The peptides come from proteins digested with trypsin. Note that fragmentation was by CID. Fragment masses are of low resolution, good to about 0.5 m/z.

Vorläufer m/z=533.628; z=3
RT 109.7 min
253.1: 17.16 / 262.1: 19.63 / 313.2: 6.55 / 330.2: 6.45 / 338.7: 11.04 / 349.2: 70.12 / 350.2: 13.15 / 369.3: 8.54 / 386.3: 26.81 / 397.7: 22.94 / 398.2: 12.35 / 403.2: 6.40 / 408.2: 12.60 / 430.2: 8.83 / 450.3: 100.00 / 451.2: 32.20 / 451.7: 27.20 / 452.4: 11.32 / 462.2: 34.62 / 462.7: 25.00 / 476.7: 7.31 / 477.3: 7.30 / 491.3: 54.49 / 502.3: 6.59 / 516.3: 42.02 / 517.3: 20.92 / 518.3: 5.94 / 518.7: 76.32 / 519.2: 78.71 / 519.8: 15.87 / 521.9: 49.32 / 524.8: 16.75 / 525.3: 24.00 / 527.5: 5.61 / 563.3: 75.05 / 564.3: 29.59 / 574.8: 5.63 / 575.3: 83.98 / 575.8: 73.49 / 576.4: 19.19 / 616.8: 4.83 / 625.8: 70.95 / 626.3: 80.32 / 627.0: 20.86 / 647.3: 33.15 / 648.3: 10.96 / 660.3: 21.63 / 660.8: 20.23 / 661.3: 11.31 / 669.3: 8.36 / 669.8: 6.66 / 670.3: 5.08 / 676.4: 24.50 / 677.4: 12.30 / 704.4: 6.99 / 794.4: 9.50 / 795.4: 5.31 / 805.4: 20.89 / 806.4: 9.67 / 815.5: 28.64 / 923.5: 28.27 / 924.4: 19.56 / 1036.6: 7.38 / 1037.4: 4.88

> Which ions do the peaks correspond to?
- y2, 262.1
- y6++, 338.7
- y3, 349.2
- y3 13C, 350.2
- y7++, 403.2
- y4, 450.3
- y4 13C, 451.2
- b5++, 462.2
- y8++, 476.7
- b2-H2O, 516.3
- b6++, 519.2
- y5, 563.3
- y5 13C, 564.3
- b7++, 575.3
- b8-H2O++, 616.8
- b8++, 626.3
- b3, 647.3
- b3 13C, 648.3
- b9-H2O++, 660.3
- b9++, 669.3
- y6, 676.4
- y6 13C, 677.4
- b4, 794.4
- b4 13C, 795.4
- y7, 805.4
- y7 13C, 806.4
- b5, 923.5
- b5 13C, 924.4
- b6, 1036.6
- b6 13C, 1037.4

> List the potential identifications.
[TMTpro]-DNLFEIITSSR [secure, 99%]